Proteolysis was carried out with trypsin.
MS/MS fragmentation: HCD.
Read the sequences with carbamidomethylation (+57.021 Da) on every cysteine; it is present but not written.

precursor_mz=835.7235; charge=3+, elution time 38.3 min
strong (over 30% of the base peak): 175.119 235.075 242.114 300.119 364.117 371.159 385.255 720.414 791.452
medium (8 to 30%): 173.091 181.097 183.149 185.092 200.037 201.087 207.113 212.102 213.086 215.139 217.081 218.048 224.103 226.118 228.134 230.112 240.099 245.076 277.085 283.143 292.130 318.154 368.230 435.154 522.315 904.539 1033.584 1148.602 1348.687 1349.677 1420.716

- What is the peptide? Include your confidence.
    SM[Oxidation]EAYQTASTAAEDELAPTHPIR	0.99

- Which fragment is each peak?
  235.075 [b2] | 175.119 [y1] | 720.414 [y6] | 385.255 [y3] | 364.117 [b3] | 791.452 [y7] | 300.119 [b3-CH4SO] | 173.091 [int TA] | 292.130 [int YQ] | 904.539 [y8] | 212.102 [int QT-H2O] | 245.076 [int ED] | 1033.584 [y9] | 201.087 [int EA] | 522.315 [y4] | 277.085 [int M[Oxidation]E] | 1148.602 [y10] | 1348.687 [y12] | 368.230 [y3-NH3] | 230.112 [int QT] | 217.081 [int ED-CO] | 435.154 [b4]

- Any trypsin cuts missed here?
  No missed sites.

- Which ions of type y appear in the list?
  y1, y3, y4, y6, y7, y8, y9, y10 and y12.